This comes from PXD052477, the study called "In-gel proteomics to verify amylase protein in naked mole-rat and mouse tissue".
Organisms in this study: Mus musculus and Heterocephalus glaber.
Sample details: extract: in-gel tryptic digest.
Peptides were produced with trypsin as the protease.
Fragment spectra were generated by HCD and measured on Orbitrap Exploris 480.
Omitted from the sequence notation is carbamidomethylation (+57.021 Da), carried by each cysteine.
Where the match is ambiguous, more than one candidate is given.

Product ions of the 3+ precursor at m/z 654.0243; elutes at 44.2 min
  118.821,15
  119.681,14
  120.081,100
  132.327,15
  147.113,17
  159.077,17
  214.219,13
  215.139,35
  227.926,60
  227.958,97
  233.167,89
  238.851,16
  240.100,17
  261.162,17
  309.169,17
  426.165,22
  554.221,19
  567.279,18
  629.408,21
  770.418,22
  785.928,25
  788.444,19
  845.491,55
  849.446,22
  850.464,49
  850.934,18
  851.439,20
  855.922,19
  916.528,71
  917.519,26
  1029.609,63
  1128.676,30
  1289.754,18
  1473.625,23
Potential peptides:
1) FLEQQN[Deamidated]AVLASEVNRLK, probability 0.35
2) FLEQ[Deamidated]QNAVLASEVNRLK, probability 0.35
3) FLEQQ[Deamidated]NAVLASEVNRLK, probability 0.30
The site of the modification is ambiguous.
Matched peaks for the first candidate: 120.081 immonium F, 147.113 y1, 159.077 int. AS, 233.167 a2, 261.162 b2, 629.408 y5, 785.928 y14 2+, 845.491 y7, 850.464 y15 2+, 850.934 b15 2+, 851.439 b15 2+ iso1, 916.528 y8, 1029.609 y9, 1128.676 y10